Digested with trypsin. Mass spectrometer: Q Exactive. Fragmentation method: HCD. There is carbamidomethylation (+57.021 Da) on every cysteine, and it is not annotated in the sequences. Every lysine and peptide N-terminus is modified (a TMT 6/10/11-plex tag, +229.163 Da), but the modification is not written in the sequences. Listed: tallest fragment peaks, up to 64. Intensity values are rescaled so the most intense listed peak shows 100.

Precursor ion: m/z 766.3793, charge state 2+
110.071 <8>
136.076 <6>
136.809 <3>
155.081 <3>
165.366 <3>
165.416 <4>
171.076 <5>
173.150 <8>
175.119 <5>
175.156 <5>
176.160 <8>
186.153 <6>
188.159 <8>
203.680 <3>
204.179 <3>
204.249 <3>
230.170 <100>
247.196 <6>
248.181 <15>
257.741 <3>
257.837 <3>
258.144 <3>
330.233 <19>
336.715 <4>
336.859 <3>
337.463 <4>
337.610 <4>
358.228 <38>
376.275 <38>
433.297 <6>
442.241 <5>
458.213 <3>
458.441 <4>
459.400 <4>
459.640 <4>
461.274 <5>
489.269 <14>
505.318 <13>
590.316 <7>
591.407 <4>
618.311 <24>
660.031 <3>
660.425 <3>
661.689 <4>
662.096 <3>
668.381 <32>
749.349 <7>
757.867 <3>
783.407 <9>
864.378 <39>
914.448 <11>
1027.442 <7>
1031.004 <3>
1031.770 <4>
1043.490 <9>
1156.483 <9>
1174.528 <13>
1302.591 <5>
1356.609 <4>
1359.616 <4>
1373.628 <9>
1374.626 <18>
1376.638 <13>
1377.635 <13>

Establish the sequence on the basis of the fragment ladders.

A neutral mass of 1530.744 Da follows from the precursor at m/z 766.3793 with charge 2+.

y series, read from the C-terminus, starting from water plus a proton (19.018):
y1 376.275: +357.257 = K(+229.16)
y2 505.318: +129.043 = E
y3 668.381: +163.063 = Y
y4 783.407: +115.026 = D
y5 914.448: +131.041 = M
y6 1043.490: +129.042 = E
y7 1174.528: +131.038 = M
Subtracting the last y ion from MH+: 357.22 = Q with the terminal +229.16

b series from the N-terminal end, starting value H+ (1.007):
b1 358.228: +357.221 = Q with the terminal +229.16
b2 489.269: +131.041 = M
b3 618.311: +129.042 = E
b4 749.349: +131.038 = M
b5 864.378: +115.029 = D
b6 1027.442: +163.064 = Y
b7 1156.483: +129.041 = E
Subtract the last b ion from the whole peptide (MH+, less water): 357.26 = K(+229.16)

Matched to QMEMDYEK, 1530.746 Da calc.

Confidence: 99%
Peak identities: immonium Y 136.076; cleaved tag 230.170; a1 330.233; b1 358.228; y1 376.275; a2 461.274; b2 489.269; y2 505.318; a3 590.316; b3 618.311; y3 668.381; b4 749.349; precursor-NH3^2+ 757.867; y4 783.407; b5 864.378; y5 914.448; b6 1027.442; y6 1043.490; b7 1156.483; y7 1174.528